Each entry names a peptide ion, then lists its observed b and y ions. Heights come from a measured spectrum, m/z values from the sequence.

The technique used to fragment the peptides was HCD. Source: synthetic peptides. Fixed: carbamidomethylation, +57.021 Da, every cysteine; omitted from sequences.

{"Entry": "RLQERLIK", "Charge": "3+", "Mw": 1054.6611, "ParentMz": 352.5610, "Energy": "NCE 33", "mz_array": [147.113, 260.197, 270.192, 342.201, 398.251, 398.743, 455.285, 527.294, 683.395, 899.567], "intensity_array": [0.220, 0.030, 0.080, 1.000, 0.170, 0.160, 0.060, 0.120, 0.010, 0.010], "ann": ["y1", "y2", "b2", "b5++", "b3", "b6++", "b7++", "b4", "b5", "y7"]}

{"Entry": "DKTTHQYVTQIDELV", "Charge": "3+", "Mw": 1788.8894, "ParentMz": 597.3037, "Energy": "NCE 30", "mz_array": [118.086, 231.170, 244.129, 437.706, 487.241, 537.764, 583.283, 601.794, 658.336, 711.342, 715.849, 780.370, 836.912, 874.405, 973.474, 1074.521, 1202.580], "intensity_array": [0.540, 0.310, 0.060, 0.040, 0.170, 0.130, 0.070, 0.940, 0.360, 0.050, 1.000, 0.780, 0.060, 0.100, 0.470, 0.090, 0.180], "ann": ["y1", "y2", "b2", "b7++", "b8++", "b9++", "b5", "b10++", "b11++", "b6", "b12++", "b13++", "b14++", "b7", "b8", "b9", "b10"]}

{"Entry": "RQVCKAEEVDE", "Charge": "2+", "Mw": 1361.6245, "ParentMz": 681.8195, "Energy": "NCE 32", "mz_array": [148.060, 263.087, 285.167, 362.156, 372.203, 384.235, 436.724, 491.198, 501.245, 544.266, 550.779, 608.293, 672.361, 743.398, 872.441, 1001.483, 1100.552], "intensity_array": [0.140, 0.390, 0.120, 0.080, 0.150, 0.390, 0.300, 0.040, 0.700, 0.470, 0.620, 1.000, 0.460, 0.340, 0.400, 0.460, 0.120], "ann": ["y1", "y2", "b2", "y3", "b6++", "b3", "b7++", "y4", "b8++", "b4", "b9++", "b10++", "b5", "b6", "b7", "b8", "b9"]}